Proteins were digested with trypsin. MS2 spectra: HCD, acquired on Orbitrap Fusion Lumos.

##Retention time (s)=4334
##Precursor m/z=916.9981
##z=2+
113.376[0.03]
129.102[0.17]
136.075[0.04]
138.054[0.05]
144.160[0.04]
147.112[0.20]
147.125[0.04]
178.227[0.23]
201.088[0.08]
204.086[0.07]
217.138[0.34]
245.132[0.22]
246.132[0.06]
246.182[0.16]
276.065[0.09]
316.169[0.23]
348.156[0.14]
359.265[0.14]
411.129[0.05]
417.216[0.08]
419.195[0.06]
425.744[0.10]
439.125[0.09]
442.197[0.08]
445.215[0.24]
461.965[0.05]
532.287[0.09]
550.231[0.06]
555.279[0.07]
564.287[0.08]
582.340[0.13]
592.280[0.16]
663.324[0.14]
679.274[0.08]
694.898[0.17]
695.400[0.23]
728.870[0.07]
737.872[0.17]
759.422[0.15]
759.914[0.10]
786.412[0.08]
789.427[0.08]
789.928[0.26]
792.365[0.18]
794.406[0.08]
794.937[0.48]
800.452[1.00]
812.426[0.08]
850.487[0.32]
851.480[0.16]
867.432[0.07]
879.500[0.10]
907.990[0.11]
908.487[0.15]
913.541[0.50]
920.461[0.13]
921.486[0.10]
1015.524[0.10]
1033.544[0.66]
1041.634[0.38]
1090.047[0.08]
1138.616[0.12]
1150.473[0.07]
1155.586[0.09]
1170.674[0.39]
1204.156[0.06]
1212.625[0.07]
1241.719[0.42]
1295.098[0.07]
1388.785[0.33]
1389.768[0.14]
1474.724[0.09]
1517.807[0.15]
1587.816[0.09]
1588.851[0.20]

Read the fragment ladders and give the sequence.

The neutral mass calculated from the precursor m/z 916.9981 and charge 2+ is 1831.982 Da.

Start at 19.018 (water plus a proton) and follow the y series from the C-terminus:
y1 147.112: +128.094 = K
y2 246.182: +99.070 = V
y3 359.265: +113.083 = L/I
y(n) 800.452: +441.187 = an unread stretch
y(n) 913.541: +113.089 = L/I
y(n) 1041.634: +128.093 = K
y(n) 1170.674: +129.040 = E
y(n) 1241.719: +71.045 = A
y(n) 1388.785: +147.066 = F
y(n) 1588.851: +200.066 = maybe A + E; order not shown
Subtract the last y ion from the whole peptide (MH+): 244.14 = maybe F + P, or L/I + M; order not shown

b ladder from the N-terminus, baseline proton = 1.007:
b2 245.132: +244.125 = maybe F + P, or L/I + M; order not shown
b3 316.169: +71.037 = A
b4 445.215: +129.046 = E
b5 592.280: +147.065 = F
b6 663.324: +71.044 = A
b7 792.365: +129.041 = E
b8 920.461: +128.096 = K
b9 1033.544: +113.083 = L/I
b(n) 1474.724: +441.180 = an unread stretch
b(n) 1587.816: +113.092 = L/I
From the final b ion to the whole peptide (MH+ minus water): 227.16 = maybe K + V; order not shown

Partial sequence: (244.125 Da)AEFAEKL(441.180 Da)LVK. L stands for leucine or isoleucine, which have the same mass.

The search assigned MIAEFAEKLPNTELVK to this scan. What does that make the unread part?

- MI: calculated 244.125, observed 244.125
- PNTE: calculated 441.186, observed 441.180
Peptide mass: 1831.975 Da (calculated).

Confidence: very strong
Peak assignments: y7 at 800.452, b9 at 1033.544, y8 at 913.541, y14^2+ at 794.937, y11 at 1241.719, y10 at 1170.674, y9 at 1041.634, a2 at 217.138, y12 at 1388.785, b4 at 445.215, b3 at 316.169, y12^2+ 13C at 695.400, b2 at 245.132, y14 at 1588.851, y1 at 147.112, b7 at 792.365, y1-H2O at 129.102, y12^2+ at 694.898, b13^2+ at 737.872, y15^2+ at 851.480, y2 at 246.182, b5 at 592.280, y13^2+ at 759.422, prec-NH3^2+ at 908.487, y13 at 1517.807, b6 at 663.324, internal AEF at 348.156, y3 at 359.265, b8 at 920.461, prec-H2O^2+ at 907.990, b9-H2O at 1015.524, b13 at 1474.724, b14 at 1587.816, b14^2+ at 794.406, a4 at 417.216, a5 at 564.287, internal PNTE at 442.197, y14-NH3^2+ at 786.412, internal AE at 201.088, internal PNTEL at 555.279, b13-H2O^2+ at 728.870, internal AEFA at 419.195